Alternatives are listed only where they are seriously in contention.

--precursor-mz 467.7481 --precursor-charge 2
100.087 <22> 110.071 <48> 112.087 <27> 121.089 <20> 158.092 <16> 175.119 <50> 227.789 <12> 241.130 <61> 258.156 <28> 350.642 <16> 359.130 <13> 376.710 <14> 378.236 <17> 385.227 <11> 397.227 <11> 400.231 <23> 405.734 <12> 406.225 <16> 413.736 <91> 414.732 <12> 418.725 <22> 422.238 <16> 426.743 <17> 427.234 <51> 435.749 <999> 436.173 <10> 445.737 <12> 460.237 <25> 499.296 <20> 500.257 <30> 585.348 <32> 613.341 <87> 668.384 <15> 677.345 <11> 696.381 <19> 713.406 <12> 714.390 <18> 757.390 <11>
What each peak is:
112.087 R-NH3 immonium
158.092 y1-NH3
175.119 y1
241.130 b2-NH3
258.156 b2
435.749 precursor-CH4SO^2
499.296 b4
500.257 y4-CH4SO
585.348 a5
613.341 b5
677.345 y5
696.381 b6-CH4SO
Putative peptide: TRIQNM(+15.99)R
Reliability: strong, 90%
Mods: oxidation on M6
Monoisotopic mass: 933.4814 Da
Protein match: Mitochondrial 2-oxoglutarate/malate carrier protein (Slc25a11, Q9CR62)
Protein positions: 245-251
Protein's organism: Mus musculus
Order not shown by the fragments: T1-R2, I3-Q4

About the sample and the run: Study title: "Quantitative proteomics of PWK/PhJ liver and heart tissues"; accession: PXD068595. Species sampled: Mus musculus. Conditions of this sample: strain: PWK/PhJ; material: heart. The protein sample was treated with trypsin for digestion. Which instrument and fragmentation? Orbitrap Exploris 480 and HCD.